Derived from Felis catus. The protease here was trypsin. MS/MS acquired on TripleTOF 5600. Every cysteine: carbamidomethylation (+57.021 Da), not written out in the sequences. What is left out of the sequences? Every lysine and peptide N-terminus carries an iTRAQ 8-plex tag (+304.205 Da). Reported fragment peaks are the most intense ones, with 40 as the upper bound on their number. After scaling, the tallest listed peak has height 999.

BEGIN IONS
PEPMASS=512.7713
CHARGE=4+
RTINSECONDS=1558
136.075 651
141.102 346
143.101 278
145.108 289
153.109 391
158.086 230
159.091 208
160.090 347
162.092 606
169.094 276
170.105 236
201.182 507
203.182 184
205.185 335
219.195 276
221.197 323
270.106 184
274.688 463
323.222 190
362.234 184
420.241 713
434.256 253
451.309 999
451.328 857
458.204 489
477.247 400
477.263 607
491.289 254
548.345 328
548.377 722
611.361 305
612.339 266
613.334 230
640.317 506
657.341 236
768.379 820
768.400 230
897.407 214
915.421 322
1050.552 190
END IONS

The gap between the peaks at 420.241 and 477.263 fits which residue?
The difference is 57.022, which corresponds to glycine (G), residue mass 57.021.

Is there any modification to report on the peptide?
Yes. What should be reported: oxidation on M5.

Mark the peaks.
136.075: Y immonium
274.688: y2²⁺
420.241: b1
451.309: y1
477.263: b2
548.377: y2
612.339: a3
640.317: b3
768.379: b4
897.407: b5-H2O
915.421: b5

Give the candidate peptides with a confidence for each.
DGYQM[Oxidation]AQPAFAPK
Match confidence: 99%
Alternatives: nothing close